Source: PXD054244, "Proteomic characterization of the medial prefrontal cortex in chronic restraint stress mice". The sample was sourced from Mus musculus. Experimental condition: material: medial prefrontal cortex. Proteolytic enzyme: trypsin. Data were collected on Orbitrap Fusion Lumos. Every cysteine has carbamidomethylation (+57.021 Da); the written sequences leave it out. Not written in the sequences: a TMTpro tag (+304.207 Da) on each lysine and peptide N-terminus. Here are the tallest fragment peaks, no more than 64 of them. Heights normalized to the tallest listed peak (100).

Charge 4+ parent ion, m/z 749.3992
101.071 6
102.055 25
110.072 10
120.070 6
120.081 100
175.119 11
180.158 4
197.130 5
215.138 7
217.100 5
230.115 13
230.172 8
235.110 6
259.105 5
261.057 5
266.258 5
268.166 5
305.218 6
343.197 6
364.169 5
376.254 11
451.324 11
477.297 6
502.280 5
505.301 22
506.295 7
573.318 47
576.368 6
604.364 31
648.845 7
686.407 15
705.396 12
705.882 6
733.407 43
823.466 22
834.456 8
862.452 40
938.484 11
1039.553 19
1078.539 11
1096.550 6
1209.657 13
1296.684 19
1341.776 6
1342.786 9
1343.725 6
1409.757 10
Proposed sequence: AEVEEFSFITQLSGLTDHLPVAMR, very high
Modifications: only the fixed ones
Chemical formula: C128[13C]7H213N31[15N]2O41S
Calculated monoisotopic mass: 2993.5493 Da
Precursor mass error: +6.1 ppm
Share of listed intensity explained: 87%
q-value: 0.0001
From protein: Sphingomyelin phosphodiesterase 3 (Smpd3, Q9JJY3)
Residues: 622-645
Order taken from the database: F6-S7, F8-Q11, G14-L15, P20-M23
Matched peaks:
101.071	Q immonium
102.055	E immonium
110.072	H immonium
120.081	F immonium
175.119	y1+
197.130	int(PV)
215.138	int(IT)
217.100	int(FS-H2O)
230.115	int(TQ)
235.110	int(FS)
268.166	int(PVA)
305.218	cleaved tag
343.197	int(ITQ)
376.254	b1+
477.297	a2+
505.301	b2+
573.318	y5+
576.368	a3+
604.364	b3+
648.845	y12++
686.407	y6+
705.396	y13++
733.407	b4+
823.466	y7+
834.456	a5+
862.452	b5+
938.484	y8+
1039.553	y9+
1078.539	b7-H2O+
1096.550	b7+
1209.657	y11+
1296.684	y12+
1409.757	y13+